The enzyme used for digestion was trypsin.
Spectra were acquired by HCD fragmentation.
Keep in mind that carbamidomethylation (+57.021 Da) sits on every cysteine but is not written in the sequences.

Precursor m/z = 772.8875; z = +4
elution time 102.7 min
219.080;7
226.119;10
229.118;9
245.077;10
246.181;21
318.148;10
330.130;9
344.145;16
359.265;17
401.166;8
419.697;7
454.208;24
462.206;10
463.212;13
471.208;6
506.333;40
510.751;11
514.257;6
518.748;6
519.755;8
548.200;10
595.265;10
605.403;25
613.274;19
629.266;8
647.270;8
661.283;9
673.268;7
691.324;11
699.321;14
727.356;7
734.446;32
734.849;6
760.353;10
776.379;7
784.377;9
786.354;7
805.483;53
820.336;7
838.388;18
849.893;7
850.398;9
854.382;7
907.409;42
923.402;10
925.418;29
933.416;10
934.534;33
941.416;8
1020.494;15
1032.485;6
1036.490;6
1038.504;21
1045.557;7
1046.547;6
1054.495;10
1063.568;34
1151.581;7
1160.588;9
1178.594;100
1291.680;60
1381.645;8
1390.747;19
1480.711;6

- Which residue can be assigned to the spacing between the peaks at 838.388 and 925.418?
  The interval measures 87.030 and matches serine (S), residue mass 87.032.

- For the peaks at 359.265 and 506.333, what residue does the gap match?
  For a gap of 147.068, the match is phenylalanine (F), with residue mass 147.068.

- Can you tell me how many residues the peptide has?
  Length: 28 residues.

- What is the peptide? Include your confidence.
  VMAHSSPQSILDDVAM[+15.9949]VLDEEAEVFIVK
Reliability: firm
Not ruled out: none

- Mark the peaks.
  219.08 [int. AM[+15.9949]] | 226.12 [int. PQ] | 229.12 [int. LD] | 245.08 [int. DE] | 246.18 [y2+] | 318.15 [int. VAM[+15.9949]] | 330.13 [int. DDV] | 344.15 [int. LDD] | 359.27 [y3+] | 401.17 [int. DDVA] | 419.70 [b8++] | 454.21 [b9-H2O++] | 463.21 [b9++] | 506.33 [y4+] | 510.75 [b10-H2O++] | 519.76 [b10++] | 595.27 [b6-H2O+] | 605.40 [y5+] | 613.27 [b6+] | 691.32 [b13++] | 734.45 [y6+] | 776.38 [b15++] | 805.48 [y7+] | 838.39 [b8+] | 849.89 [b16++] | 850.40 [b16++ isotope] | 907.41 [b9-H2O+] | 925.42 [b9+] | 1020.49 [b10-H2O+] | 1038.50 [b10+] | 1045.56 [y9-H2O+] | 1046.55 [y9-NH3+] | 1063.57 [y9+] | 1151.58 [b11+] | 1160.59 [y10-H2O+] | 1178.59 [y10+] | 1291.68 [y11+] | 1381.65 [b13+] | 1390.75 [y12+] | 1480.71 [b14+]

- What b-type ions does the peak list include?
  b6, b8, b9, b10, b11, b13, b14, b15 and b16.

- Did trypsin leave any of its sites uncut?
  There are none.

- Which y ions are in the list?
  y2, y3, y4, y5, y6, y7, y9, y10, y11 and y12.

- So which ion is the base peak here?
  The annotation at m/z 1178.594 is y10+, which stands for the last 10 residues (DEEAEVFIVK), charge 1+.